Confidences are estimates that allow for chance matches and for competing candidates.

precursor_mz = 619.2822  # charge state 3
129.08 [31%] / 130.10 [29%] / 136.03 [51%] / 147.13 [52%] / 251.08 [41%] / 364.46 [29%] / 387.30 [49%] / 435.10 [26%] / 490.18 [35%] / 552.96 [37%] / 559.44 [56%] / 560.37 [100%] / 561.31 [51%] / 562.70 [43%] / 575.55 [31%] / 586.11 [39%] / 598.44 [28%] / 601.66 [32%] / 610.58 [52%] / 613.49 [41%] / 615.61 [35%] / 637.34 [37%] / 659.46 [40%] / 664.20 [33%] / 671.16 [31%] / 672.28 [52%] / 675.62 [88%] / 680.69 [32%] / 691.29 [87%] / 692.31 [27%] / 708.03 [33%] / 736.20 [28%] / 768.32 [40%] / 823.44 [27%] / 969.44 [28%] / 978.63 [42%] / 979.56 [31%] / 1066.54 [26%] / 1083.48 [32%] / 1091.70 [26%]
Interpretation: RPTGM[Oxidation]LTNSNMEEMTK [90%]
Theoretical neutral mass: 1854.8274 Da
Error: -1.4 ppm
Explained intensity: 27%
Observed mass: 1854.825 Da
Annotation: 610.58 b11 2+; 672.28 b6; 147.13 y1; 387.30 b7 2+; 613.49 p-H2O 3+; 768.32 y6; 637.34 y5; 1083.48 y9; 129.08 a1 or y1-H2O; 969.44 y8; 435.10 b8-H2O 2+

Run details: Peptides were generated by digestion with trypsin. MS/MS on Orbitrap Fusion, fragmentation by HCD. MS2 resolution: low (0.5 m/z tolerance).